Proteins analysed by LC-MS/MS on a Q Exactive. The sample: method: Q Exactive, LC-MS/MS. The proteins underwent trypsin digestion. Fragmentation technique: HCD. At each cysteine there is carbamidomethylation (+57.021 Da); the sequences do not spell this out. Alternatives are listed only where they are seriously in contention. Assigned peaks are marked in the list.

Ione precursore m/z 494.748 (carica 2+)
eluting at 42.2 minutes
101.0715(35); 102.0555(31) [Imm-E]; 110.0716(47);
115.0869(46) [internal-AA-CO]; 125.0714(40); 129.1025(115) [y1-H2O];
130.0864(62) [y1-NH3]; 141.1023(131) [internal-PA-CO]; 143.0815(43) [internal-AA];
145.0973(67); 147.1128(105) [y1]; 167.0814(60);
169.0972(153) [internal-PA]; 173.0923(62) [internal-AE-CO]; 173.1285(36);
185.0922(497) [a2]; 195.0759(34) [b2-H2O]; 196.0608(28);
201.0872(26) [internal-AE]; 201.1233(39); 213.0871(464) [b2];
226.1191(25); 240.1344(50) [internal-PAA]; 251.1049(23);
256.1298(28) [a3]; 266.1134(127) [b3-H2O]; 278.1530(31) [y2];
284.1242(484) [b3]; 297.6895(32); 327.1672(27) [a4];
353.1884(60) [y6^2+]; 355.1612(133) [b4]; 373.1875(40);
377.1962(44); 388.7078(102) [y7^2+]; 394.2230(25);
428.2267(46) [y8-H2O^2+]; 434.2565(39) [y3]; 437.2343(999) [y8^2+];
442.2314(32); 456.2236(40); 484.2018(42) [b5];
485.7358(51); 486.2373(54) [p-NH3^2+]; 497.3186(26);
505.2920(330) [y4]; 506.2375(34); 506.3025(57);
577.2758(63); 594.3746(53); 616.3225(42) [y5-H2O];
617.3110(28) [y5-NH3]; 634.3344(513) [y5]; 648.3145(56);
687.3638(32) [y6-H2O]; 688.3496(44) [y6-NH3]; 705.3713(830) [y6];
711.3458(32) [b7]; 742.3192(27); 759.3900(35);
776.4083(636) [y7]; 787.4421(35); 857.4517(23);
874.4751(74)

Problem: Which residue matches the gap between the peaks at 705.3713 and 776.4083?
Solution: A difference of 71.0370 is observed; it matches alanine (A), residue mass 71.0371.

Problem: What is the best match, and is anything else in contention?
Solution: DPAAEARMK (confident, 99%)

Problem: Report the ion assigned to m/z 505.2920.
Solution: The ion y4 gives the peak at m/z 505.2920; it corresponds to the last 4 residues (ARMK), charge 1+.

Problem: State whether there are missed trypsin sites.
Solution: 1 (after R7).

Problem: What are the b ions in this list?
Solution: b2, b3, b4, b5 and b7.